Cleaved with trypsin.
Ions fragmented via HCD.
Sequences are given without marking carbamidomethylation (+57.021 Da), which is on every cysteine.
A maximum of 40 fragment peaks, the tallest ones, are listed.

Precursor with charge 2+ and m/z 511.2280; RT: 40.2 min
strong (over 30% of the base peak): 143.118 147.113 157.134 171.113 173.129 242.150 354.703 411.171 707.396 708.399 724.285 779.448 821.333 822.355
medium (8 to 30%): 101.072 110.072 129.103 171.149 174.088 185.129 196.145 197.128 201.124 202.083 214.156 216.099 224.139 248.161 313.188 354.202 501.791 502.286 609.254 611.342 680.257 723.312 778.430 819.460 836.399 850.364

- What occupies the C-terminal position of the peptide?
  K, that is, lysine.

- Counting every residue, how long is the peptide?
  Residues: 9.

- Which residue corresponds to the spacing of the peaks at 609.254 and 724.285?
  Delta = 115.031; match: aspartate (D) (residue mass 115.027).

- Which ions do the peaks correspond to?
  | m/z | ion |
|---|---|
| 129.10 | y1-H2O |
| 147.11 | y1 |
| 173.13 | a2 |
| 201.12 | b2 |
| 411.17 | y7²⁺ |
| 609.25 | y5 |
| 724.29 | y6 |
| 821.33 | y7 |

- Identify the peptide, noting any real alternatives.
  TVPDMDSEK
ID confidence: 99%
Competing matches: none